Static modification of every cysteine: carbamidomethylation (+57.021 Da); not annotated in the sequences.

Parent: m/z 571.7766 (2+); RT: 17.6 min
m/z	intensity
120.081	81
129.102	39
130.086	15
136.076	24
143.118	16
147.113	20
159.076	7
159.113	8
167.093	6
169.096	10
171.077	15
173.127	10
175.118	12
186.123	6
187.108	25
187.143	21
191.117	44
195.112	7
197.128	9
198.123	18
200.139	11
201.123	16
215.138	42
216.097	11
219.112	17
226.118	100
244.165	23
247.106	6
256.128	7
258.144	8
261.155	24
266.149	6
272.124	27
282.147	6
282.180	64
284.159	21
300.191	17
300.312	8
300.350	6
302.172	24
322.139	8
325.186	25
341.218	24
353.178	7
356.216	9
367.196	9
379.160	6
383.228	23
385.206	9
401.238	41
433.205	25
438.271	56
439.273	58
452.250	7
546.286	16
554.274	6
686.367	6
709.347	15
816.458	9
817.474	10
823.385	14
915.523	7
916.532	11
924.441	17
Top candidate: AFTNYLGDNK (0.99)
Modified residues: none; Chemical formula: C51H75N13O17; Backbone bonds with an ion: 7 of 9; Observed mass: 1141.539 Da
Ion assignments: immonium F 120.081, a2 191.117, y1-H2O 129.102, y4 433.205, immonium Y 136.076, y2 261.155, y1 147.113, y8 924.441, b2 219.112, y5 546.286, y1-NH3 130.086, y6 709.347, y7 823.385, internal TNY 379.160

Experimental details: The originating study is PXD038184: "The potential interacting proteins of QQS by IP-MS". In terms of species, the sample is from Arabidopsis thaliana. The proteins underwent trypsin digestion. Which instrument and fragmentation? LTQ and HCD.